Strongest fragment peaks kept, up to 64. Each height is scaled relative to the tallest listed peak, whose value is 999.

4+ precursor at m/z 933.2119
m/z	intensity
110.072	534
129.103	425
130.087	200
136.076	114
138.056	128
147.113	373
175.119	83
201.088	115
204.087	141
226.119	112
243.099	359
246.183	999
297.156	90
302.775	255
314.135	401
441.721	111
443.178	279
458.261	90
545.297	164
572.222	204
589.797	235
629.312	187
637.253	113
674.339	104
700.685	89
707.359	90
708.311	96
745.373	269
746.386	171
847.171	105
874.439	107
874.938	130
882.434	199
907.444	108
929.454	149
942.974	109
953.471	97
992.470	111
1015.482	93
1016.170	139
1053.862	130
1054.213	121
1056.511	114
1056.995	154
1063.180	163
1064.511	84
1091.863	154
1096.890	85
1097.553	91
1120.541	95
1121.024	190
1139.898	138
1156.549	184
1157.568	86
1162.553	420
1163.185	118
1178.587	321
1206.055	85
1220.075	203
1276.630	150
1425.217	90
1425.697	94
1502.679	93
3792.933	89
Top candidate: (fo)-DVAEEISNYRPTIDTLHEQAGALPQAHAESPDVK 85%
Chemical formula: C160H249N45O58
Calculated monoisotopic mass: 3728.7918 Da
Backbone bonds with an ion: 18 of 33
Source protein: Spectrin beta chain (Sptbn1, A6JQC5)
Location: 788-821
Species: Rattus norvegicus
Observed mass: 3728.818 Da
Fragment assignments:
110.072	534	imm(H)
129.103	425	y(1)-18
130.087	200	y(1)-17
136.076	114	imm(Y)
138.056	128	n/a
147.113	373	y(1)
175.119	83	n/a
201.088	115	AE internal
204.087	141	n/a
226.119	112	PQ internal
243.099	359	b(2)
246.183	999	y(2)
297.156	90	PQA internal
302.775	255	n/a
314.135	401	b(3)
441.721	111	y(8)^2
443.178	279	b(4)
458.261	90	y(4)
545.297	164	y(5)
572.222	204	b(5)
589.797	235	y(11)^2
629.312	187	n/a
637.253	113	n/a
674.339	104	y(6)
700.685	89	n/a
707.359	90	n/a
708.311	96	n/a
745.373	269	y(7)
746.386	171	n/a
847.171	105	n/a
874.439	107	y(17)^2
874.938	130	y(17)^2 iso1
882.434	199	y(8)
907.444	108	n/a
929.454	149	n/a
942.974	109	y(18)^2
953.471	97	y(9)
992.470	111	n/a
1015.482	93	n/a
1016.170	139	n/a
1053.862	130	n/a
1054.213	121	n/a
1056.511	114	b(18)^2
1056.995	154	n/a
1063.180	163	n/a
1064.511	84	y(10)-17
1091.863	154	n/a
1096.890	85	n/a
1097.553	91	n/a
1120.541	95	b(19)^2
1121.024	190	n/a
1139.898	138	n/a
1156.549	184	n/a
1157.568	86	n/a
1162.553	420	n/a
1163.185	118	n/a
1178.587	321	y(11)
1206.055	85	n/a
1220.075	203	b(22)^2
1276.630	150	b(23)^2
1425.217	90	n/a
1425.697	94	n/a
1502.679	93	n/a
3792.933	89	n/a

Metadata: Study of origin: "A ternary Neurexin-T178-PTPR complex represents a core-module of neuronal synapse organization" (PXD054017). The study covers Mus musculus and Rattus norvegicus. The proteins were cleaved with trypsin. Which fragmentation method? HCD.